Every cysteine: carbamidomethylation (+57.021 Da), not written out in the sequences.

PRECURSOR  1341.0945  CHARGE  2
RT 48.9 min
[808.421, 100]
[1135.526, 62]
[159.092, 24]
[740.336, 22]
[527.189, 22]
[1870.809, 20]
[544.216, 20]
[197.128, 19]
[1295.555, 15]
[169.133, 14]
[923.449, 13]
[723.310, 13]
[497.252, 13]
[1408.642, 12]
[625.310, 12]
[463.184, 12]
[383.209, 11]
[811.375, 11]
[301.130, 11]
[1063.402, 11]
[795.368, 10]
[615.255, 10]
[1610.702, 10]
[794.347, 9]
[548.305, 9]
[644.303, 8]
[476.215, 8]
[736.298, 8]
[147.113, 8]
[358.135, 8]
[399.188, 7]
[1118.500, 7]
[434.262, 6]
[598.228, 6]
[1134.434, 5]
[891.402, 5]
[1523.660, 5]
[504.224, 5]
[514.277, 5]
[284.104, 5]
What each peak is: [(147.113, "y1 +K"), (434.262, "y4 +TSV"), (548.305, "y5 +N"), (808.421, "y7 +PY"), (923.449, "y8 +D"), (1135.526, "y10 +PD"), (1295.555, "y11 +C"), (1408.642, "y12 +L"), (1523.660, "y13 +D"), (1610.702, "y14 +S"), (1870.809, "y16 +PY"), (197.128, "b2 +(+26)-AV"), (383.209, "b3 +W"), (497.252, "b4 +N"), (625.310, "b5 +Q"), (740.336, "b6 +D"), (811.375, "b7 +A"), (1118.500, "y10-NH3"), (723.310, "b6-NH3"), (794.347, "b7-NH3"), (891.402, "b8-NH3"), (169.133, "a2"), (301.130, "int(WN)"), (358.135, "int(NQD)"), (463.184, "int(PYSD)"), (476.215, "int(PYNT)"), (544.216, "int(WNQD)"), (736.298, "int(PYSDLC)"), (159.092, "W immonium")]
Match: (+26)-AVWNQDAPYSDLCPDDPYNTSVK
Match probability: 85%
Not ruled out: n/a
Mods: an acetaldehyde adduct on the N-terminus
Share of listed intensity explained: 84%
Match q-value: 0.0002
Precursor neutral mass: 2680.174 Da
Order taken from the database: A1-V2, P8-Y9, P14-D15, P17-Y18, T20-V22

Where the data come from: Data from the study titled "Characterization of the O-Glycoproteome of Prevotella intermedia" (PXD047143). The sample comes from Prevotella intermedia ATCC 25611 = DSM 20706. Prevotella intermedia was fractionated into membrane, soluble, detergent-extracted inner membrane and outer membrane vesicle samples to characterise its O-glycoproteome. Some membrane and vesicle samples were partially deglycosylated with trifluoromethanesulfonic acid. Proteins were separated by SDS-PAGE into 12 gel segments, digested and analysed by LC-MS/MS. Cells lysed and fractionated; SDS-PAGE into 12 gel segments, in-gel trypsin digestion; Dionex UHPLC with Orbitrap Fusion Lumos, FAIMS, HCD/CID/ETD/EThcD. Protein cleavage by trypsin. The instrument in this experiment was Orbitrap Fusion Lumos.